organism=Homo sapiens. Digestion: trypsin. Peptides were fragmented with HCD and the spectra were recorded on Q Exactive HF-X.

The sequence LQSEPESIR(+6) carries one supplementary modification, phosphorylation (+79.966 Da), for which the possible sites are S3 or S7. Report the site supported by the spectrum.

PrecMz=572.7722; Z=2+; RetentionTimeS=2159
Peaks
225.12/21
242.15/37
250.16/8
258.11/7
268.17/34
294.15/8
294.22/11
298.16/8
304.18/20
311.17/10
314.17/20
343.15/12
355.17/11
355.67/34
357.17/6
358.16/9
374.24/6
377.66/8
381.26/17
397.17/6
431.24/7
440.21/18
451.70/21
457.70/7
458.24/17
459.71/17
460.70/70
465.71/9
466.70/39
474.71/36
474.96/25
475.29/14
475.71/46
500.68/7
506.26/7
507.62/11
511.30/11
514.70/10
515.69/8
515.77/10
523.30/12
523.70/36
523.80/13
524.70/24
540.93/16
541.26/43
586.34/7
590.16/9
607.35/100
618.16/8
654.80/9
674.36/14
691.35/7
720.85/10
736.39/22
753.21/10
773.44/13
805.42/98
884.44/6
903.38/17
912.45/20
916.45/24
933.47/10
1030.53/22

Site assignment: S3 (LQS(ph)EPESIR(+6)). A modification at S3 accounts for y5^2 at 304.18, y5 at 607.35 and y6 at 736.39, whereas one at S7 does not.

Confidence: 99%
Fragment ions: 225.12 is b2-NH3 | 242.15 is b2 | 294.22 is y2 | 304.18 is y5^2 | 311.17 is b3-H3PO4 | 381.26 is y3 | 607.35 is y5 | 736.39 is y6 | 805.42 is y7-H3PO4 | 933.47 is y8-H3PO4